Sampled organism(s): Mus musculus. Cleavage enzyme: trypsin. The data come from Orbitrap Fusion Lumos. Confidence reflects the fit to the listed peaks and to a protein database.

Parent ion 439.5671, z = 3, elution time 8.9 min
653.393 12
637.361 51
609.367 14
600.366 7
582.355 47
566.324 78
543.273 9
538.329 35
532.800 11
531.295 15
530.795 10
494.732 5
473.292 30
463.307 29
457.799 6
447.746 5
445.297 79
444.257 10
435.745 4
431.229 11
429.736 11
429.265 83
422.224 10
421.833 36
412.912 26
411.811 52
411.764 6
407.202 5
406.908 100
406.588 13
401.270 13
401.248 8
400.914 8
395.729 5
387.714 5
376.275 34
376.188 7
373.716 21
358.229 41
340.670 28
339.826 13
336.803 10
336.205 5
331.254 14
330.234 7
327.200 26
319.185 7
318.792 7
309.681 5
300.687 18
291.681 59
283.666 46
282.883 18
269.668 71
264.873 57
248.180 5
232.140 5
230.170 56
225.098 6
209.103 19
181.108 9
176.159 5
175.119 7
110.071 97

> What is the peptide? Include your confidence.
  [TMT6plex]-QAHAHS[Phospho]K[TMT6plex], probability 0.99

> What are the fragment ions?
{"Imm-H": 110.071, "int(AH-CO)": 181.108, "int(AH)": 209.103, "tag ion": 230.170, "b3++": 283.666, "y3-H3PO4++": 291.681, "b4++": 319.185, "y4-H3PO4++": 327.200, "a1+": 330.234, "y3++": 340.670, "b1+": 358.229, "y4++": 376.188, "y1+": 376.275, "b5++": 387.714, "y5-H3PO4++": 395.729, "a2+": 401.270, "precursor-H3PO4+++": 406.908, "b6-H3PO4++": 422.224, "b2+": 429.265, "y2-H3PO4+": 445.297, "a3+": 538.329, "y2+": 543.273, "b3+": 566.324, "y3-H3PO4+": 582.355, "a4+": 609.367, "b4+": 637.361, "y4-H3PO4+": 653.393}

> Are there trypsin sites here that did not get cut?
The peptide contains none.